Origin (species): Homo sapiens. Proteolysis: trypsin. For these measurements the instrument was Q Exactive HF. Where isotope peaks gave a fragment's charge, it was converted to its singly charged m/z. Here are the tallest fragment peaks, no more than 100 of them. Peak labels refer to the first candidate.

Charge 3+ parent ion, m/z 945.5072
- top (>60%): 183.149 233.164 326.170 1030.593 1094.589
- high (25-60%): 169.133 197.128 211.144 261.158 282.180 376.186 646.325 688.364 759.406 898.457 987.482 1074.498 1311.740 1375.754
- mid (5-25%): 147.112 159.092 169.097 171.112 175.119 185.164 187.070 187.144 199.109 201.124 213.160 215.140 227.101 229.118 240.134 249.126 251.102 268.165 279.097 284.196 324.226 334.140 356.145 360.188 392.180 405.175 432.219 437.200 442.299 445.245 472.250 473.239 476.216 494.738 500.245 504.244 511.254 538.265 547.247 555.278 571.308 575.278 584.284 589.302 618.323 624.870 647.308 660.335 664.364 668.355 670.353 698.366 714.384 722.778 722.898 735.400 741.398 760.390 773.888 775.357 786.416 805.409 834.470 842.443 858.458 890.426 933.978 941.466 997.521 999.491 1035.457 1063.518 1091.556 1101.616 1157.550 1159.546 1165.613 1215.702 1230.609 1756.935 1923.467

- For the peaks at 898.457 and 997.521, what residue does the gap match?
  Between the peaks lies a gap of 99.064, matching valine (V), for which the residue mass is 99.068.

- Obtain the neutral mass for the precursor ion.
  From (m/z − 1.00728) × 3 we get 2833.500 Da.

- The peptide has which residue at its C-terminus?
  Lysine (K)

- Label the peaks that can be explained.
  m/z 147.112: y1
m/z 664.364: y6
m/z 735.400: y7
m/z 898.457: y8
m/z 997.521: y9
m/z 1094.589: y10
m/z 1165.613: y11
m/z 1375.754: y13
m/z 213.160: b2
m/z 284.196: b3
m/z 688.364: b7
m/z 759.406: b8
m/z 858.458: b9
m/z 442.299: y4-CH4SO
m/z 834.470: y8-CH4SO
m/z 1101.616: y11-CH4SO
m/z 670.353: b7-H2O
m/z 741.398: b8-H2O
m/z 185.164: a2
m/z 268.165: internal APV
m/z 282.180: internal PIA
m/z 326.170: internal VEP
m/z 334.140: internal SM[Oxidation]V
m/z 360.188: internal PVY
m/z 376.186: internal IDF
m/z 405.175: internal AFAD

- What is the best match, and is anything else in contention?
  IVAFADAAVEPIDFPIAPVYAASM[Oxidation]VLK (prob. 0.99)

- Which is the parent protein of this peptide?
  Acetyl-CoA acetyltransferase, mitochondrial (ACAT1, P24752), residues 312 to 338.

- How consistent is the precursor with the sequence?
  Theory gives m/z 945.5065; the error is then +0.8 ppm.

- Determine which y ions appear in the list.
  y1, y6, y7, y8, y9, y10, y11 and y13.

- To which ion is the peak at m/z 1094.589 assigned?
  m/z 1094.589 corresponds to y10, i.e. the last 10 residues (PVYAASMVLK), charge 1+.